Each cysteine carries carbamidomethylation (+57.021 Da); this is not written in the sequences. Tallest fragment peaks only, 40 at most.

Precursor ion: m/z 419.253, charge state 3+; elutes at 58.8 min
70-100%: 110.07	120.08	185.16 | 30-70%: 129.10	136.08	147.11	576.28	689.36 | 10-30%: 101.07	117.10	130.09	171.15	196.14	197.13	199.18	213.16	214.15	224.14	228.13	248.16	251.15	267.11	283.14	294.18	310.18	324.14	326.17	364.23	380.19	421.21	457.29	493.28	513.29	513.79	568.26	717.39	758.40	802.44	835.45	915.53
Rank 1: LVQLILHEYK
Certainty: secure, 99%
Also possible: none close
Mods: none; Elemental formula: C60H98N14O15; Calculated monoisotopic mass: 1254.7336 Da; Organism: Homo sapiens; Observed mass: 1254.737 Da
Annotated peaks:
m/z 185.16: a2
m/z 110.07: immonium H
m/z 129.10: y1-H2O
m/z 689.36: y5
m/z 576.28: y4
m/z 147.11: y1
m/z 136.08: immonium Y
m/z 310.18: y2
m/z 267.11: int(HE)
m/z 802.44: y6
m/z 130.09: y1-NH3
m/z 421.21: y3-H2O
m/z 228.13: int(VQ)
m/z 380.19: int(LHE)
m/z 513.79: y8-NH3++
m/z 915.53: y7
m/z 251.15: int(LH)
m/z 213.16: b2
m/z 513.29: y8-H2O++
m/z 101.07: immonium Q
m/z 493.28: int(ILHE)
m/z 364.23: int(ILH)

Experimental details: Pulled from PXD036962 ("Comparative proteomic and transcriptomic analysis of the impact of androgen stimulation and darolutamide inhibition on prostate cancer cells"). Sample species: Homo sapiens. Experimental condition: strain: VCaP; material: prostate cancer cell line. Protease used: trypsin. MS2 spectra: HCD, acquired on Q Exactive Plus.